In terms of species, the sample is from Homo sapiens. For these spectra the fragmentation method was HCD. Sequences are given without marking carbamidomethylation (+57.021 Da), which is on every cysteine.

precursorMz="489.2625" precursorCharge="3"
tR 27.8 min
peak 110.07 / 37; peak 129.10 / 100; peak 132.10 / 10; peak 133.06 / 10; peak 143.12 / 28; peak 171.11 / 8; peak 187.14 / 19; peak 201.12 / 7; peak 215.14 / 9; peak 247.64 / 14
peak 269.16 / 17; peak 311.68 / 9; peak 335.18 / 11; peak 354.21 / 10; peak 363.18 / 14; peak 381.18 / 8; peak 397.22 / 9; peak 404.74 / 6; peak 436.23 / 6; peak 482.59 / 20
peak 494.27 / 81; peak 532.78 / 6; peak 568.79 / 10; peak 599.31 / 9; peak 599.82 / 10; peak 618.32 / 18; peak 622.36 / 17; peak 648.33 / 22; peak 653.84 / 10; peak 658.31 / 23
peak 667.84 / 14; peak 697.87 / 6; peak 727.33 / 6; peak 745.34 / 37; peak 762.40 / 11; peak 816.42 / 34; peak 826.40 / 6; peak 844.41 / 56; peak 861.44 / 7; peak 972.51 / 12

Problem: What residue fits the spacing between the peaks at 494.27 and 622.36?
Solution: Peak-to-peak difference 128.09; matches lysine (K), residue mass 128.09.

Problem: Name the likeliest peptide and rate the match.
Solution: AVSREDSVKPGAHL (0.99)

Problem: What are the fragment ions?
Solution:
494.27  y(5)
844.41  b(8)
110.07  immonium H
745.34  b(7)
816.42  a(8)
143.12  a(2)
658.31  b(6)
648.33  y(12)^2
622.36  y(6)
269.16  y(2)
667.84  b(13)^2
247.64  y(5)^2
363.18  internal PGAH
972.51  b(9)
132.10  y(1)
599.82  b(12)^2 iso1
354.21  internal KPGA
311.68  y(6)^2
397.22  y(4)
599.31  b(12)^2
171.11  b(2)
697.87  y(13)^2
727.33  b(7)-18
826.40  b(8)-18
404.74  y(8)^2

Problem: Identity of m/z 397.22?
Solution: The ion at m/z 397.22 is y(4), corresponding to the last 4 residues (GAHL), charge 1+.